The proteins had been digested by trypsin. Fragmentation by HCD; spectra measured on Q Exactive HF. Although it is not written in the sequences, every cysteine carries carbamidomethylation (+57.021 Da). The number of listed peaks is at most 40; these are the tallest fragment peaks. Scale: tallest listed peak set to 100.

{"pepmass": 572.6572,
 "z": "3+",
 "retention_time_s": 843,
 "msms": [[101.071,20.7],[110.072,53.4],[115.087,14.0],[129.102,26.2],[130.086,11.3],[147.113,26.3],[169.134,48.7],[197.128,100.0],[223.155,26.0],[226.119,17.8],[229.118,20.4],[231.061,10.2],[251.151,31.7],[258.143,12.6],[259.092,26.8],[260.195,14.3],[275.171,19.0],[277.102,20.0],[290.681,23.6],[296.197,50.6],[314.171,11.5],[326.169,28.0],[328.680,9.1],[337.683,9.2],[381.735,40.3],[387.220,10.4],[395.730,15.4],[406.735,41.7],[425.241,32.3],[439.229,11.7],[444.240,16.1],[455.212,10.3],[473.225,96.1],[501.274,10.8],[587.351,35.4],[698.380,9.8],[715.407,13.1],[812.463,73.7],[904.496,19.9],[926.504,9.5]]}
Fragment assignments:
147.11: y1 +K
275.17: y2 +Q
587.35: y6
715.41: y7 +Q
812.46: y8 +P
406.74: y8 2+
926.50: y9 +N
251.15: b2 +HL
395.73: b7 2+
904.50: b8 +N
501.27: b9 2+ +P
129.10: y1-H2O
130.09: y1-NH3
258.14: y2-NH3
698.38: y7-NH3
337.68: b6-NH3 2+
387.22: b7-NH3 2+
444.24: b8-NH3 2+
223.16: a2
226.12: internal-PQ
439.23: internal-QVNP
101.07: imm(Q)
110.07: imm(H)
First choice: HLKPSQVNPQGGVVQK
How sure: 90%
Alternative assignments: -
PTMs: none | Calculated monoisotopic mass: 1714.9479 Da | Matched intensity: 48% | Bond coverage: 7 of 15 | Measured neutral mass: 1714.950 Da